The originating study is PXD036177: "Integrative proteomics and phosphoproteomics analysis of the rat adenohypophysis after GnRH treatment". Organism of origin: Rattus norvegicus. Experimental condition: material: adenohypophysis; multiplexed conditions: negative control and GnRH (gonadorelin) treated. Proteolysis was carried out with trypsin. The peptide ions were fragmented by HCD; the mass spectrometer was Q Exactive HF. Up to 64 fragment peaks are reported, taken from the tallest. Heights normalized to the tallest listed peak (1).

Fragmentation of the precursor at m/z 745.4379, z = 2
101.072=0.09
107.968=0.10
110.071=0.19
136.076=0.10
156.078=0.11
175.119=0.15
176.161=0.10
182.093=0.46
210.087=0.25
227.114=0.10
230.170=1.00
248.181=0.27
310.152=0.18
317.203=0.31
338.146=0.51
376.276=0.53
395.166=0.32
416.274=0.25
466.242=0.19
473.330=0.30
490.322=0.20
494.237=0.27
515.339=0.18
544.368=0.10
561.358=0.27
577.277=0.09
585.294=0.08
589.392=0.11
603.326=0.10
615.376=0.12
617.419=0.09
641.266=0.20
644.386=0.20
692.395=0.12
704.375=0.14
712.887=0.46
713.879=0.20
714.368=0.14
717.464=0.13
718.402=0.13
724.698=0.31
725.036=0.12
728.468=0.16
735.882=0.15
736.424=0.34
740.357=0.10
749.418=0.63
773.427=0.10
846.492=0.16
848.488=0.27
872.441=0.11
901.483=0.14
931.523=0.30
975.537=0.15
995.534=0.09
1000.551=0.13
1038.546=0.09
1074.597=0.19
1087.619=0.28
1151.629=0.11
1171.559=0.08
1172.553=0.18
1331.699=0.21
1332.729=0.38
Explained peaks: 376.276 is y1 +K[TMT6plex], 490.322 is y2 +N, 589.392 is y3 +V, 846.492 is y5 +EQ, 975.537 is y6 +E, 1074.597 is y7 +V, 317.203 is b1 +[TMT6plex]-S, 416.274 is b2 +V, 515.339 is b3 +V, 644.386 is b4 +E, 773.427 is b5 +E, 901.483 is b6 +Q, 1000.551 is b7 +V, 736.424 is parent-18^2+, 101.072 is Q immonium, 230.170 is whole tag
Top hit: [TMT6plex]-SVVEEQVNK[TMT6plex], probability 99%
Mass error: +4.0 ppm | Organism: Rattus norvegicus | Order not shown by the fragments: none